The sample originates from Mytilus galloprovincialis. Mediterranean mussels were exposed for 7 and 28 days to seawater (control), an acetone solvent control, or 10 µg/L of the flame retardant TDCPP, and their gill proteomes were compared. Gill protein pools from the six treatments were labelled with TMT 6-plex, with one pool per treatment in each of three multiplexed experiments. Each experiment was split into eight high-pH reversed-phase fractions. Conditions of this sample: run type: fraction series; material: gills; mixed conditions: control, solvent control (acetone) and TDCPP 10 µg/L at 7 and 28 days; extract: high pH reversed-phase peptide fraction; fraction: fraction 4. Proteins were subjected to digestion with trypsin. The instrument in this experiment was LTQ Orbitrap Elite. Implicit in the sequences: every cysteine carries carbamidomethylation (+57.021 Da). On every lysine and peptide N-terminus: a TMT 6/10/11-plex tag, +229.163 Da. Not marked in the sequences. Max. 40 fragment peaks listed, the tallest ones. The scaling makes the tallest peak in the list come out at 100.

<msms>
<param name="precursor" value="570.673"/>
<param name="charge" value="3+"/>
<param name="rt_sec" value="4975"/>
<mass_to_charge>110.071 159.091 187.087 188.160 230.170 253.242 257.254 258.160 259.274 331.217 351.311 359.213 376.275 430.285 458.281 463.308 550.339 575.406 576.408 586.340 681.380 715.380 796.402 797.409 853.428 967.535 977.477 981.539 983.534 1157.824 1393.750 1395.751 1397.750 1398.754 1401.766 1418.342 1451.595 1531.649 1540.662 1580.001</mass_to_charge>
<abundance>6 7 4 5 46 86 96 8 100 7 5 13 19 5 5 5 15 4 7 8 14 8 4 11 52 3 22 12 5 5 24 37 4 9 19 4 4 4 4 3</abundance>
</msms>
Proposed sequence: EVQEFDKK (prob. 0.90)
Monoisotopic mass: 1708.9968 Da
Share of listed intensity explained: 19%
Cleavages seen: 6 of 7
Protein: Mitochondrial pyruvate carrier (MGAL_10B051682, A0A8B6DV68)
Residues: 138-145
Protein's organism: Mytilus galloprovincialis
Observed mass: 1708.997 Da
Residues the ladder does not order: F5-D6
Ion assignments: 376.275 (y1) | 359.213 (b1) | 458.281 (b2) | 586.340 (b3) | 715.380 (b4) | 977.477 (b6) | 331.217 (a1) | 430.285 (a2) | 230.170 (tag ion)